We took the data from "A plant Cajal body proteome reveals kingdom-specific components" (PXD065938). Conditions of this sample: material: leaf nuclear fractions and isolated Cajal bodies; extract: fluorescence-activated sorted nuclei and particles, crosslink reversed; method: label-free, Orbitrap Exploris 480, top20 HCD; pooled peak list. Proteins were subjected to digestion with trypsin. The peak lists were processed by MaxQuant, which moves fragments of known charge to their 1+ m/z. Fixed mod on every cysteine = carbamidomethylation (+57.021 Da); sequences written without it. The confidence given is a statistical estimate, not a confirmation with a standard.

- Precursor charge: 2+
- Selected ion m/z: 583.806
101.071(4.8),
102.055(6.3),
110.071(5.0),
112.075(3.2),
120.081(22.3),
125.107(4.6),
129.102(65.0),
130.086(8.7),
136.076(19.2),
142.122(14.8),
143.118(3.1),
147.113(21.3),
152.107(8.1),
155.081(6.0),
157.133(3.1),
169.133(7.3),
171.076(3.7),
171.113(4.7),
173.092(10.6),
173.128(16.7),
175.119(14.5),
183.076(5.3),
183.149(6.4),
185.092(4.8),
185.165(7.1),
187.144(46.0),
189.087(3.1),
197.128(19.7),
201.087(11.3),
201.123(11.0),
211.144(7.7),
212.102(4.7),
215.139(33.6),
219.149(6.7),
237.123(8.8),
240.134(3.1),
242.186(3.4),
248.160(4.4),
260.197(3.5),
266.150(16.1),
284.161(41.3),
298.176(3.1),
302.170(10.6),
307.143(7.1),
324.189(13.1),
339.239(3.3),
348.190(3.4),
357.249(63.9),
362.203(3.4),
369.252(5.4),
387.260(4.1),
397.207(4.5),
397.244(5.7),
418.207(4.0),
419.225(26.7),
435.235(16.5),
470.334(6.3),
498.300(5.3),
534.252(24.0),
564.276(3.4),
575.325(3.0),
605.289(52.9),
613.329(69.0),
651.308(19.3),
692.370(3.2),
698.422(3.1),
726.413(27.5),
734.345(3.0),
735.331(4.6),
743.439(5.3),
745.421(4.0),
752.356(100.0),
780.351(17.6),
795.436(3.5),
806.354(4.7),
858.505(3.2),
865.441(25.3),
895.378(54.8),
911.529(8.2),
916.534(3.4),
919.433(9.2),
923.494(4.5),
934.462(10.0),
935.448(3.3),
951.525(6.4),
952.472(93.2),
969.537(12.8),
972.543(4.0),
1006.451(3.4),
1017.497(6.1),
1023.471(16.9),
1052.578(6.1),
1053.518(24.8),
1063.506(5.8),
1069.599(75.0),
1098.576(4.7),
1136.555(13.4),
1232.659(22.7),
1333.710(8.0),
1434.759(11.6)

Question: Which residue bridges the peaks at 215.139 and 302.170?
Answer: A difference of 87.031 is observed; it matches serine (S), residue mass 87.032.

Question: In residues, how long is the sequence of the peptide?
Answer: A total of 11 residues.

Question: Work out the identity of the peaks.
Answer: y1 147.113; y2 248.160; y3 362.203; y4 419.225; y5 534.252; y6 605.289; y7 752.356; y8 865.441; y9 952.472; y10 1053.518; b2 215.139; b3 302.170; y1-H2O 129.102; y1-NH3 130.086; y7-H2O 734.345; y7-NH3 735.331; y9-H2O 934.462; y9-NH3 935.448; b2-H2O 197.128; b3-H2O 284.161; b4-H2O 397.244; a2 187.144; internal SLF 348.190; imm(F) 120.081

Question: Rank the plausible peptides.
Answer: LTSLFADGNTK
Certainty: secure, 99%